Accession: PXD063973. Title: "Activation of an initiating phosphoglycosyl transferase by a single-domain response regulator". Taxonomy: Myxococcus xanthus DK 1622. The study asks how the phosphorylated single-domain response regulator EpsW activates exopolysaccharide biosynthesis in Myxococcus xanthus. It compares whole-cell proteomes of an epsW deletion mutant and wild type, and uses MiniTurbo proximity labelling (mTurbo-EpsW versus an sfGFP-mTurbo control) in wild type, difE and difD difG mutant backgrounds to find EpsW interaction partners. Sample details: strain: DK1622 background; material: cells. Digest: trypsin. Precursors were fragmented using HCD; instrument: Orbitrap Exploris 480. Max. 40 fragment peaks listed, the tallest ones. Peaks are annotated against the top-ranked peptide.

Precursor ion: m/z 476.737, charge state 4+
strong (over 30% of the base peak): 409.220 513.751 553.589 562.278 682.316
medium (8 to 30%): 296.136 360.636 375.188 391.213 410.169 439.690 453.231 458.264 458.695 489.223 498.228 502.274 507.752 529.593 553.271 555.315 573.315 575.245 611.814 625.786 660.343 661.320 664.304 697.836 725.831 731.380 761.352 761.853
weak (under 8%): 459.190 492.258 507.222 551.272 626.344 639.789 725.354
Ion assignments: b4+ at 409.220; b8++ at 410.169; y14++ at 697.836; y5+ at 555.315; b3+ at 296.136; b9++ at 458.695; b4-H2O+ at 391.213; y4+ at 458.264; b7++ at 360.636; b13++ at 639.789; b5-H2O+ at 492.258; b10++ at 507.222
Interpretation: HASLTGDVPPPPAAPPDVK + a calcium ion in place of two protons (+37.947 Da) (site open)
Probability: 90%
Protein's organism: Myxococcus xanthus